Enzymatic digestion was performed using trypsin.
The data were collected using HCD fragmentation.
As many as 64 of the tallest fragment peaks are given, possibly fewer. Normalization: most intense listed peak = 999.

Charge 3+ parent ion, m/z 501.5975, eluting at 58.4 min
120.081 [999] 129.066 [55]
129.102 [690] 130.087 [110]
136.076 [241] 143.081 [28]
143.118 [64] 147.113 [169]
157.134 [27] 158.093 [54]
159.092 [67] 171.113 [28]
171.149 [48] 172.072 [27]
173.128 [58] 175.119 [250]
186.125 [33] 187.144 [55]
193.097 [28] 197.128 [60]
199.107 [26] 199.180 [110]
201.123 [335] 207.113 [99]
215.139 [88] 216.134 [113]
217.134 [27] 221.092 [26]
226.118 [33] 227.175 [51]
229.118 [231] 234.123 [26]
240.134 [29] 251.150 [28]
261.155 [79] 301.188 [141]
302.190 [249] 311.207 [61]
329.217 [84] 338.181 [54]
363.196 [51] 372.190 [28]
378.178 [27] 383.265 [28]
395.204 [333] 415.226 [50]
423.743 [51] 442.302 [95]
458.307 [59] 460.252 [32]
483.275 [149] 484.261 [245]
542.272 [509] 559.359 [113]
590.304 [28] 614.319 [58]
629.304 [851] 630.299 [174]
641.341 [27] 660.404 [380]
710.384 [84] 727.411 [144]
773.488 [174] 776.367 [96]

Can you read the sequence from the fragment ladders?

Precursor (3+) at m/z 501.5975: neutral mass 1501.771 Da.

y ladder from the C-terminus, baseline water + proton = 19.018:
y1 175.119: +156.101 = R
y2 338.181: +163.062 = Y
y3 395.204: +57.023 = G
y4 542.272: +147.068 = F
y5 629.304: +87.032 = S
y6 776.367: +147.063 = F
Last y ion to MH+: 726.41 = residues not identified by this step

b series, N-terminal residue first, counted from a proton (1.007):
b2 216.134: +215.127 = possibly K + S
b3 329.217: +113.083 = L/I
b4 442.302: +113.085 = L/I
b(n) 727.411: +285.109 = residues not identified by this step

Putting the steps together: {215.127}LL{285.109}FSFGYR. This is not a full sequence. I and L are not distinguished.

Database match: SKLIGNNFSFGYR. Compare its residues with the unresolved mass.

The gap of 215.127 is SK, calculated 215.127.
The gap of 285.109 is GNN, calculated 285.107.
Total: 1501.768 Da calculated, 1501.771 Da from the precursor.

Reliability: 0.99
Fragment ions:
  120.081 immonium F
  136.076 immonium Y
  143.118 IG-CO internal
  158.093 y1-NH3
  171.113 IG internal
  172.072 GN internal
  175.119 y1
  193.097 GY-CO internal
  199.107 b2-NH3
  199.180 LI-CO internal
  216.134 b2
  221.092 GY internal
  227.175 LI internal
  311.207 b3-H2O
  329.217 b3
  338.181 y2
  378.178 y3-NH3
  395.204 y3
  442.302 b4
  542.272 y4
  629.304 y5
  710.384 b7-NH3
  727.411 b7
  776.367 y6